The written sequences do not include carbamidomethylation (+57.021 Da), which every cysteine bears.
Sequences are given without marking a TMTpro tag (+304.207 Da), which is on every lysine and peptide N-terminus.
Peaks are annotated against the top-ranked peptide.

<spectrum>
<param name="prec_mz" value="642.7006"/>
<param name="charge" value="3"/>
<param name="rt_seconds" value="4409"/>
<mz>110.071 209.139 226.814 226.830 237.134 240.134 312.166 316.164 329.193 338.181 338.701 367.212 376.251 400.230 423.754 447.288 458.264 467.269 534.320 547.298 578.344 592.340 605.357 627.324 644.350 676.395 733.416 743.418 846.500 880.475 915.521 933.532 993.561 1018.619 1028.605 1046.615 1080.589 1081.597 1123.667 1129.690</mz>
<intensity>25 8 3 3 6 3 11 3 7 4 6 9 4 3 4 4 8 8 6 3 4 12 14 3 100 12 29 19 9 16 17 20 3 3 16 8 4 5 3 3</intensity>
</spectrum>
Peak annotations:
y3 +PGR	329.193
y4 +A	400.230
y5 +F	547.298
y6 +P	644.350
y7 +V	743.418
y8 +H	880.475
y9 +I	993.561
y10 +S	1080.589
b1 +A	376.251
b2 +A	447.288
b3 +S	534.320
b4 +A	605.357
b5 +A	676.395
b6 +G	733.416
b7 +L	846.500
b8 +S	933.532
b9 +I	1046.615
b10^2 +H	592.340
y3-NH3	312.166
y6-NH3	627.324
b8-H2O	915.521
b9-H2O	1028.605
a9	1018.619
HV-CO internal	209.139
HV internal	237.134
PFA internal	316.164
SIH internal	338.181
imm H	110.071
y10 M+1	1081.597
Peptide call: AASAAGLSIHVPFAPGR
Match confidence: 0.99
Formula: C81[13C]7H141N23[15N]2O23
Error: -0.4 ppm
Explained intensity: 87%
Precursor neutral mass: 1925.080 Da
Order not fixed by the main ion series: P15-R17

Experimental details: The digestion used trypsin. MS/MS acquired on Orbitrap Fusion Lumos.